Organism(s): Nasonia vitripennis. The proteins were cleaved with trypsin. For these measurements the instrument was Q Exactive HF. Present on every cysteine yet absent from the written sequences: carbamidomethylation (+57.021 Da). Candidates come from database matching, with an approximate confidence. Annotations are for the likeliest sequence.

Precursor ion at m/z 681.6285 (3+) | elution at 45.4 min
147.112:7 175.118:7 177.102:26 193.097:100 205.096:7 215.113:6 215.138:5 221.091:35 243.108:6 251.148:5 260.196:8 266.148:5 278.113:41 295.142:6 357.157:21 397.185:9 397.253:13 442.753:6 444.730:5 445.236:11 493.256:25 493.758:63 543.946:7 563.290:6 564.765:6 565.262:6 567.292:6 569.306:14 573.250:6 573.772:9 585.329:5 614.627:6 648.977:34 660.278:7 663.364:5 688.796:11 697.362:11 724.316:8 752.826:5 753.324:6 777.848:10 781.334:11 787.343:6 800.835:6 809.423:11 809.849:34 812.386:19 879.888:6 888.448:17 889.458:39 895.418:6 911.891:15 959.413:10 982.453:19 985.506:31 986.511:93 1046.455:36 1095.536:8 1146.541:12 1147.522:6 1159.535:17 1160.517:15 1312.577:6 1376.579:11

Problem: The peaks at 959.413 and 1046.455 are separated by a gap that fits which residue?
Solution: The interval measures 87.042 and matches serine (S), residue mass 87.032.

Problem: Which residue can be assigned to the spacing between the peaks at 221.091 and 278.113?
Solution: It works out to 57.022, which fits glycine (G) (residue mass 57.021).

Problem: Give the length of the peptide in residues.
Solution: The peptide is 20 residues long.

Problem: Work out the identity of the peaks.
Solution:
147.112 y1
177.102 internal-GF-28
193.097 a2
205.096 internal-GF
221.091 b2
243.108 internal-GGGA
251.148 internal-HL
260.196 y2
278.113 b3
397.253 y3
569.306 y5
660.278 y11(2+)
688.796 y12(2+)
697.362 y6
752.826 y14(2+)
753.324 y14(2+) M+1
777.848 y16-64(2+)
781.334 y15(2+)
800.835 y16-18(2+)
809.849 y16(2+)
812.386 y7
879.888 y18-64(2+)
895.418 y8-64
911.891 y18(2+)
959.413 y8
982.453 y9-64
1046.455 y9
1095.536 y10-64
1159.535 y10
1376.579 y12

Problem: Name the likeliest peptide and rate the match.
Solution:
* GYGFGGGAGCLSM[Oxidation]DQGDHLK - almost certain, 99%

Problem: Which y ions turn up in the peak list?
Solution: y1, y2, y3, y5, y6, y7, y8, y9, y10, y11, y12, y14, y15, y16 and y18.

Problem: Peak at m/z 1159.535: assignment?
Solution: mz=1159.535; ion=y10; description=the last 10 residues (LSMDQGDHLK), charge 1+